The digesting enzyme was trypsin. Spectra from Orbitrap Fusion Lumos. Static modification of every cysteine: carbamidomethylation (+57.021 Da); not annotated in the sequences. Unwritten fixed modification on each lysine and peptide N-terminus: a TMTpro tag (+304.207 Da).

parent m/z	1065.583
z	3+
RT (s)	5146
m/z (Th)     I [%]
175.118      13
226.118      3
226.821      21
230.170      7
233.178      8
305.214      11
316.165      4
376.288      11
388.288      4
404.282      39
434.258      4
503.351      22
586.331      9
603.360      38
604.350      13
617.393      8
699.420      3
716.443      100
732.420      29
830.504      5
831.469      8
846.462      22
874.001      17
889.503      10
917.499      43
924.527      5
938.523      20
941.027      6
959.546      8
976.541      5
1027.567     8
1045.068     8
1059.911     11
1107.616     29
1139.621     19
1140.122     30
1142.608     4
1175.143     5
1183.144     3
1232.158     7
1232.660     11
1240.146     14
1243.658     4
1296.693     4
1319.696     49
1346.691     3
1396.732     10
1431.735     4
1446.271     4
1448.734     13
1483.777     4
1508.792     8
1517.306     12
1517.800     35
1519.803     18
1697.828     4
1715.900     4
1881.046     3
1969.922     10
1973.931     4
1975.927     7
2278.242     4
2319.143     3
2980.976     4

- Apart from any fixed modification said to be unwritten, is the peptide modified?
  The answer is no.

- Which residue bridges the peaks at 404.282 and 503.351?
  Subtraction gives 99.069, which matches the residue mass of valine (V) (99.068).

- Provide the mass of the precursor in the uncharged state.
  In daltons, 3193.727, from (m/z − 1.00728) × 3.

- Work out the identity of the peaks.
  175.12 is y1, 226.12 is int PQ, 305.21 is whole tag, 316.17 is int PAF, 376.29 is a1, 404.28 is b1, 503.35 is b2, 586.33 is y5-NH3, 603.36 is y5, 617.39 is b3, 699.42 is y6-NH3, 716.44 is y6, 732.42 is b4, 830.50 is int PQTAK, 831.47 is y7, 846.46 is b5, 874.00 is b11++, 889.50 is a6, 917.50 is b6, 938.52 is b12++, 941.03 is y13++, 959.55 is int PQTAKE, 976.54 is y14++, 1059.91 is prec-NH3+++, 1107.62 is y9, 1139.62 is y17++, 1140.12 is y17++ isotope, 1142.61 is b8, 1175.14 is y18++, 1232.16 is y19++, 1232.66 is y19++ isotope, 1240.15 is b17++, 1243.66 is b9, 1296.69 is b18++, 1319.70 is y11, 1346.69 is y21++, 1448.73 is y12, 1881.05 is y13, 2278.24 is y17

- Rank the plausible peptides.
  VVNDNAPQTAKEPDYLDIPAFLR, confident, 99%